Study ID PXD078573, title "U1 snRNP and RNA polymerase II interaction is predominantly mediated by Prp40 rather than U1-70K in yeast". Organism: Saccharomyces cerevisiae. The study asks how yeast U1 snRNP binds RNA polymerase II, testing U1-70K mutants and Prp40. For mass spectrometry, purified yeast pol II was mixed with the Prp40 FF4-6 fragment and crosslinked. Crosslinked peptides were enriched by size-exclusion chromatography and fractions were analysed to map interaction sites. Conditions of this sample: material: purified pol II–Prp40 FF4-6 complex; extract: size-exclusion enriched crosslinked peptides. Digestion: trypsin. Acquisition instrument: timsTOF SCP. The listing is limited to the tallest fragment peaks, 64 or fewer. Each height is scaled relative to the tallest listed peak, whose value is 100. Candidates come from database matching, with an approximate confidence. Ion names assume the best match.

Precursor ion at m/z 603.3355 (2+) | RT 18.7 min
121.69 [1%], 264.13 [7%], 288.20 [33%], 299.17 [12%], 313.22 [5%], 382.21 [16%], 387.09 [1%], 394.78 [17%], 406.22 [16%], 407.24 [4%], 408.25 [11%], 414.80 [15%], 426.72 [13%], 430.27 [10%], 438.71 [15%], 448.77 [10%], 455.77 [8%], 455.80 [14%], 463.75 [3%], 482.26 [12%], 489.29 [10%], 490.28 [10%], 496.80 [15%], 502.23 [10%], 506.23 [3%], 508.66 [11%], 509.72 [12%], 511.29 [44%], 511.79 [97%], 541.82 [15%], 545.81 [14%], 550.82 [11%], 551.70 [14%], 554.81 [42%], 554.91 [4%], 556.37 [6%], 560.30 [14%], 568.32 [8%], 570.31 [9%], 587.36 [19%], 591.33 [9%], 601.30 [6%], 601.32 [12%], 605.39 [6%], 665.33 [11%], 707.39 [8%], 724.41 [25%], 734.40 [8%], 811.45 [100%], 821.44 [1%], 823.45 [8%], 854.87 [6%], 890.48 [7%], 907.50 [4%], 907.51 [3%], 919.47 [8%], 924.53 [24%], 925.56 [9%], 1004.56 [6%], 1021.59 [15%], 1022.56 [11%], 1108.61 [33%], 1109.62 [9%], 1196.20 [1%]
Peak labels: 264.13 -> b3-H2O, 288.20 -> y2, 406.22 -> y7++, 482.26 -> b5, 511.29 -> y9++, 545.81 -> y10-H2O++, 554.81 -> y10++, 587.36 -> y5, 601.30 -> b6-H2O, 707.39 -> y6-NH3, 724.41 -> y6, 811.45 -> y7, 907.50 -> y8-NH3, 924.53 -> y8, 1004.56 -> y9-NH3, 1021.59 -> y9, 1108.61 -> y10
Best match: PSPISHVAEIR
Probability: 0.99
Elemental formula: C53H88N16O16
Precursor error: +0.0 ppm
Matched intensity: 44%
Cleavages seen: 7 of 10
Source protein: DNA-directed RNA polymerase II subunit RPB2 (RPB2, P08518)
Residues the ladder does not order: V7-E9, I10-R11